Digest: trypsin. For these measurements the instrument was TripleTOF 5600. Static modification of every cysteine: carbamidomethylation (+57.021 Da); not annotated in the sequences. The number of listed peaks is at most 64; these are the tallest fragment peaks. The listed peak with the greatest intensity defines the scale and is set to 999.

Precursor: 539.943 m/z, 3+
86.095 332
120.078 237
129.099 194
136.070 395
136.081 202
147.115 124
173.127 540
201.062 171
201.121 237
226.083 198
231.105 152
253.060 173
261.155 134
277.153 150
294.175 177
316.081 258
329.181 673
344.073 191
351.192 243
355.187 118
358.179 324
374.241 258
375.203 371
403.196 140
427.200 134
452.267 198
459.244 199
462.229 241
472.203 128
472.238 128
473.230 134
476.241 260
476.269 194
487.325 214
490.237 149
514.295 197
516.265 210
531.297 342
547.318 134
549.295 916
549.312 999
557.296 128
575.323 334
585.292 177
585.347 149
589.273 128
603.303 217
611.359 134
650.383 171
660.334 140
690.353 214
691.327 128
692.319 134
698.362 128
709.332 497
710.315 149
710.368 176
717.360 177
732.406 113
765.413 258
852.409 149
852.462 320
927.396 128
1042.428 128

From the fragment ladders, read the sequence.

Precursor m/z = 539.943, charge = 3+, neutral mass = 1616.807 Da.

Beginning at water plus a proton (19.018), read the y ions from the C-terminus:
y1 147.115: +128.097 = K
y2 261.155: +114.040 = N
y3 374.241: +113.086 = L/I
y4 487.325: +113.084 = L/I
y5 650.383: +163.058 = Y
y6 765.413: +115.030 = D
y7 852.462: +87.049 = S
From the last y ion to the whole peptide (MH+): 765.35 = an unresolved gap

b series | from N-terminus | start H+ (1.007):
b ion 490.237: +489.230 = an unresolved gap
b ion 603.303: +113.066 = L/I

Given the precursor mass, the b ion at 603.303 and the y ion at 852.462 break bonds that are 163.06 apart: Y

Combined: <489.230>LYSDYLLNK. These steps give only the mass of each gap. L stands for leucine or isoleucine, which have the same mass.

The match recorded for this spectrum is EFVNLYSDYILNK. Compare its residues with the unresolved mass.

EFVN accounts for the 489.230 gap (calc. 489.222).
Calculated mass 1616.809 Da; observed 1616.807 Da.

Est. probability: 99%
Annotation: 86.095 is immonium L/I, 147.115 is y1+, 261.155 is y2+, 358.179 is b3-H2O+, 374.241 is y3+, 487.325 is y4+, 490.237 is b4+, 575.323 is a5+, 585.292 is b5-H2O+, 603.303 is b5+, 650.383 is y5+, 765.413 is y6+, 852.462 is y7+